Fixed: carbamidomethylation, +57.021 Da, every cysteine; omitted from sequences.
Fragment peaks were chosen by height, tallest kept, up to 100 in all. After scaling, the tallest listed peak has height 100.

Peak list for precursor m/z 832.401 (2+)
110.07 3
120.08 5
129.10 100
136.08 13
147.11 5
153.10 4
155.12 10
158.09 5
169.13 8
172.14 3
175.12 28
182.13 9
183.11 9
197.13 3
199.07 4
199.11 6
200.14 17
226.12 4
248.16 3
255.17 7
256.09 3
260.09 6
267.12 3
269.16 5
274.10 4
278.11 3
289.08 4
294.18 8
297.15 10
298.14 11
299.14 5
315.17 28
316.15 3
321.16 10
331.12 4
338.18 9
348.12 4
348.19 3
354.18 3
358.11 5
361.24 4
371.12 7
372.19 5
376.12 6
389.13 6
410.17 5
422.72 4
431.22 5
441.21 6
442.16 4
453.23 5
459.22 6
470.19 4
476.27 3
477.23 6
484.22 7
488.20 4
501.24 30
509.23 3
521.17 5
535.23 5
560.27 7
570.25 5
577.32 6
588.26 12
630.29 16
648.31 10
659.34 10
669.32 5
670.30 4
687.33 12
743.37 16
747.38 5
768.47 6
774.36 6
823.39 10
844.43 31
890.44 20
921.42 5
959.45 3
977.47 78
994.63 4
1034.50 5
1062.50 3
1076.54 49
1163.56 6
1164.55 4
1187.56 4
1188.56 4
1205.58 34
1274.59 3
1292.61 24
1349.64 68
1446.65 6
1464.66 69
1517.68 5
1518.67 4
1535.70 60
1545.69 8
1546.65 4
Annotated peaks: 120.08 (imm. F), 136.08 (imm. Y), 158.09 (y1-NH3), 172.14 (a2), 175.12 (y1), 182.13 (b2-H2O), 183.11 (b2-NH3), 200.14 (b2), 256.09 (internal GSE-H2O), 260.09 (internal DGS), 274.10 (internal GSE), 297.15 (b3-H2O), 298.14 (b3-NH3), 315.17 (b3), 316.15 (internal SEV), 321.16 (y2-NH3), 331.12 (internal ADGS), 338.18 (y2), 348.19 (internal SFL), 354.18 (b4-H2O), 372.19 (b4), 389.13 (internal DGSE), 431.22 (a5), 441.21 (b5-H2O), 459.22 (b5), 477.23 (internal SFLE), 484.22 (y3-NH3), 501.24 (y3), 560.27 (a6), 570.25 (b6-H2O), 588.26 (b6), 630.29 (y4), 659.34 (a7), 669.32 (b7-H2O), 670.30 (b7-NH3), 687.33 (b7), 743.37 (y5), 774.36 (b8), 823.39 (precursor-H2O++), 890.44 (y6), 921.42 (b9), 977.47 (y7), 1076.54 (y8), 1163.56 (b11), 1188.56 (y9-NH3), 1205.58 (y9), 1274.59 (y10-H2O), 1292.61 (y10), 1349.64 (y11), 1446.65 (y12-H2O), 1464.66 (y12), 1517.68 (y13-H2O), 1518.67 (y13-NH3), 1535.70 (y13)
Proposed sequence: KADGSEVSFLEYYR
Assignment confidence: high
Intensity explained: 70%; Backbone bonds with an ion: 13 of 13; From protein: Piwi-like protein 1 (PIWIL1, Q96J94); Order taken from the database: none

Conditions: The sample comes from Homo sapiens. Enzyme used for proteolysis: trypsin. Fragmentation was carried out by HCD.